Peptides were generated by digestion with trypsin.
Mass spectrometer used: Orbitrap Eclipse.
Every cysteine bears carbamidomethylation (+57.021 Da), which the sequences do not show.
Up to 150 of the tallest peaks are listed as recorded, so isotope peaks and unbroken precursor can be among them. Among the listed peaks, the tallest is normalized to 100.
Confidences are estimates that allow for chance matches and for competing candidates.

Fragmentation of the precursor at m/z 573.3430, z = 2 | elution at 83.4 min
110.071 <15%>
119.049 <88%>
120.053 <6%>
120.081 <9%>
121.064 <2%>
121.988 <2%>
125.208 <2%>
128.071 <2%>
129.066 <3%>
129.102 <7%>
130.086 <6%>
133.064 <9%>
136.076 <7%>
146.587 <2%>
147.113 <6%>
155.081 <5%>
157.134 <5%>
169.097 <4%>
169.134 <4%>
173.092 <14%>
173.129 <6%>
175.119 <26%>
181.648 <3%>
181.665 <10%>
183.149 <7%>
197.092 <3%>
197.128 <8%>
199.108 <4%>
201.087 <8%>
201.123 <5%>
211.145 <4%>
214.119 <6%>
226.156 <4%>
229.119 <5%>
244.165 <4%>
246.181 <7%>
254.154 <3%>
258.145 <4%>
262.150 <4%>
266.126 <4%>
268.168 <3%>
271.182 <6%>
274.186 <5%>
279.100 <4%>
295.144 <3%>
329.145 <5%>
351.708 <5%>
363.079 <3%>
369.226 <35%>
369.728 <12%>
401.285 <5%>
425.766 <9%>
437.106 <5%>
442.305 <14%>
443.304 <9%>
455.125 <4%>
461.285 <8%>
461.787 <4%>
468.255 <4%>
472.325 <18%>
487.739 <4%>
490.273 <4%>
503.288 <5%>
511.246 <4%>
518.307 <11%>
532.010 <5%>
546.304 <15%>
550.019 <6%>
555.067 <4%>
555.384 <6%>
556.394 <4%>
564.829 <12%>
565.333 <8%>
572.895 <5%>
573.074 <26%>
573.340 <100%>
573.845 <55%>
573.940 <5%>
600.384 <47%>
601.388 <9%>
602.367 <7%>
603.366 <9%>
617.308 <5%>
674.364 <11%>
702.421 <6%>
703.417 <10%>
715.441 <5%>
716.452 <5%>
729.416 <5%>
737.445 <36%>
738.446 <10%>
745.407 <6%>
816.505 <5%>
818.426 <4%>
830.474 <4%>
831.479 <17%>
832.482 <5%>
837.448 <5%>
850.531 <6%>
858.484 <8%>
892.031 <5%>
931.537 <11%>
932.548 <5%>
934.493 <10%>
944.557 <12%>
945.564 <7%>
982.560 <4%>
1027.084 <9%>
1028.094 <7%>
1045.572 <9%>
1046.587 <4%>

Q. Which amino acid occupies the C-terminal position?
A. Arginine, R.

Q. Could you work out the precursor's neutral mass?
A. 1144.671 Da, where the mass equals 2 times (m/z − 1.00728).

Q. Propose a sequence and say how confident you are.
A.
1) (-17.03)-QLALHQALIR - 99%

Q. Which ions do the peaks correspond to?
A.
* 110.071 = imm(H)
* 175.119 = y1
* 197.128 = a2
* 268.168 = a3
* 369.226 = y6 2+
* 369.728 = y6 2+ 13C
* 401.285 = y3
* 425.766 = y7 2+
* 461.285 = y8 2+
* 461.787 = y8 2+ 13C
* 472.325 = y4
* 518.307 = a5
* 546.304 = b5
* 564.829 = p-NH3 2+
* 565.333 = p-NH3 2+ 13C
* 573.340 = p 2+
* 573.845 = p 2+ 13C
* 600.384 = y5
* 601.388 = y5 13C
* 674.364 = b6
* 737.445 = y6
* 738.446 = y6 13C
* 745.407 = b7
* 850.531 = y7
* 858.484 = b8
Probably mixed in: VNDLM(+15.99)LPVVK [z=2] - y1 147.113, b2 214.119, y2 246.181, b3 329.145, y4 442.305, y5 555.384, y6 702.421